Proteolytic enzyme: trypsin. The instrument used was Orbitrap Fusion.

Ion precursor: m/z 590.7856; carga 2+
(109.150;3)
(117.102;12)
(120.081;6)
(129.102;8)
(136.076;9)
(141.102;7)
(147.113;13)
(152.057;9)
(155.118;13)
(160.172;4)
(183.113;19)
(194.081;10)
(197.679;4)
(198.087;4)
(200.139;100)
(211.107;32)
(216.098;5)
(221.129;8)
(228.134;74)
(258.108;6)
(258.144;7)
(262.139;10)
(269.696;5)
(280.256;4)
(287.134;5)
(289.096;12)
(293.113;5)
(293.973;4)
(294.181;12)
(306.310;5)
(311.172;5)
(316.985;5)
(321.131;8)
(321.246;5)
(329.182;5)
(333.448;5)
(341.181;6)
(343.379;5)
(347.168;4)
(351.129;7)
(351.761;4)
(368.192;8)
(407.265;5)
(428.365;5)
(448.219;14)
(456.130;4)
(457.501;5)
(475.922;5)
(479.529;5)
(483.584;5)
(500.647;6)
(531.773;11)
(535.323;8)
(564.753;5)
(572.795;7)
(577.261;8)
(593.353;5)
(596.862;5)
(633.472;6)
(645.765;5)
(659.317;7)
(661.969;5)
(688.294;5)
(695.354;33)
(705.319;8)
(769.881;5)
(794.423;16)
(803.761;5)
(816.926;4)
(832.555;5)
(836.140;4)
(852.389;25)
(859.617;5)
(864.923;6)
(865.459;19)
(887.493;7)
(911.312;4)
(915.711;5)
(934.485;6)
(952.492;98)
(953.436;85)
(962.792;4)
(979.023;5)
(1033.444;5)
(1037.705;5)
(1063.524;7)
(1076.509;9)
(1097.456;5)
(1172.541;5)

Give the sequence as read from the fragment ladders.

The precursor ion at m/z 590.7856 carries charge 2+, so its neutral mass is 1179.557 Da.

The y series is read from the C-terminus and starts from water plus a proton (19.018):
y1 147.113: +128.095 = K
y2 262.139: +115.026 = D
y3 448.219: +186.080 = W
y4 577.261: +129.042 = E
y5 705.319: +128.058 = Q
y6 852.389: +147.070 = F
y7 953.436: +101.047 = T
Subtracting the last y ion from MH+: 227.13 = maybe A + R, or L/I + N, or Q + V; order not shown

Here is the b series, read from the N-terminus and starting from a proton (1.007):
b2 228.134: +227.127 = maybe A + R, or L/I + N, or Q + V; order not shown
b3 329.182: +101.048 = T

The steps fix <227.127>TFQEWDK, where a mass stands for residues that they leave open.

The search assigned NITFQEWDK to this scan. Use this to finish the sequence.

The gap of 227.127 is NI, calculated 227.127.
Its calculated mass is 1179.556 Da, and the precursor gives 1179.557.

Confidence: confident
Marked peaks:
mz,ion
120.081,imm. F
129.102,y(1)-H2O
147.113,y(1)
200.139,a(2)
211.107,b(2)-NH3
228.134,b(2)
262.139,y(2)
311.172,b(3)-H2O
329.182,b(3)
448.219,y(3)
577.261,y(4)
688.294,y(5)-NH3
705.319,y(5)
852.389,y(6)
953.436,y(7)